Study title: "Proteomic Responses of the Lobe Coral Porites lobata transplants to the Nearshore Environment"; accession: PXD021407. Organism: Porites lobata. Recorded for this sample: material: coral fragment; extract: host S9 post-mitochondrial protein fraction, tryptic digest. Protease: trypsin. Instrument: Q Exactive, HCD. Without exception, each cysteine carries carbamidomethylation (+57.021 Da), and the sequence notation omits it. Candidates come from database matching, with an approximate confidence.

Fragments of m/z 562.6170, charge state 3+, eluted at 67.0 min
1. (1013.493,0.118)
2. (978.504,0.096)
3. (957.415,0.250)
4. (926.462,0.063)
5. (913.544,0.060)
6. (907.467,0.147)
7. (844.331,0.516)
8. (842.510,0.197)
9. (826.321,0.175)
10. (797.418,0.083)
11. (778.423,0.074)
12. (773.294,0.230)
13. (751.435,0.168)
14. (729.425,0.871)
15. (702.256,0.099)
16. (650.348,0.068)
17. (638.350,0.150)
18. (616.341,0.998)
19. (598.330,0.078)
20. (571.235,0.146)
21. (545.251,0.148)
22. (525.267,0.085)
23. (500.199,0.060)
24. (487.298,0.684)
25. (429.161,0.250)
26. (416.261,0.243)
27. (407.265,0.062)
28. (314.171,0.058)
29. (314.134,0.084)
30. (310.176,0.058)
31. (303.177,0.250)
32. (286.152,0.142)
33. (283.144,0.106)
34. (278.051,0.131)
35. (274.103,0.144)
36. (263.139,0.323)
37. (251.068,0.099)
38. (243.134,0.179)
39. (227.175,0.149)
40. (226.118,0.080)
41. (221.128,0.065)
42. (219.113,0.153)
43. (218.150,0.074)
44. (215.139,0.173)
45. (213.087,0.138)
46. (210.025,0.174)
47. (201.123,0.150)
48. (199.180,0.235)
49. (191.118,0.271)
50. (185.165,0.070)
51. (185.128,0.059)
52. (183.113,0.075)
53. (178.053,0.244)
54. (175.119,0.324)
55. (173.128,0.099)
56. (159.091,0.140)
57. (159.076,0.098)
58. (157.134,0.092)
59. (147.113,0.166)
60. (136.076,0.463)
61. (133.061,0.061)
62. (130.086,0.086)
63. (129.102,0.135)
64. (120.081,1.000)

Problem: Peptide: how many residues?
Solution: 16 residues in total.

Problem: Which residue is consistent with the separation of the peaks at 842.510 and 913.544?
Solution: Here the gap is 71.034, a match for alanine (A) with its residue mass of 71.037.

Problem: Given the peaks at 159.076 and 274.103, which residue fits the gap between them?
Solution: Difference 115.027, in line with aspartate (D) (residue mass 115.027).

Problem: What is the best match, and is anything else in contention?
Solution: TGDPDTDAAILEAIQR, near certain

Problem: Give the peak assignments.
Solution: 157.134 internal AI-CO, 159.076 b2, 175.119 y1, 185.128 internal AI, 199.180 internal IL-CO, 213.087 internal DP, 215.139 internal LE-CO, 227.175 internal IL, 243.134 internal LE, 274.103 b3, 286.152 y2-NH3, 303.177 y2, 314.134 internal PDT, 314.171 internal LEA, 416.261 y3, 429.161 internal DPDT, 487.298 y4, 500.199 internal PDTDA, 571.235 internal PDTDAA, 598.330 y5-H2O, 616.341 y5, 702.256 b7, 729.425 y6, 773.294 b8, 826.321 b9-H2O, 842.510 y7, 844.331 b9, 913.544 y8, 957.415 b10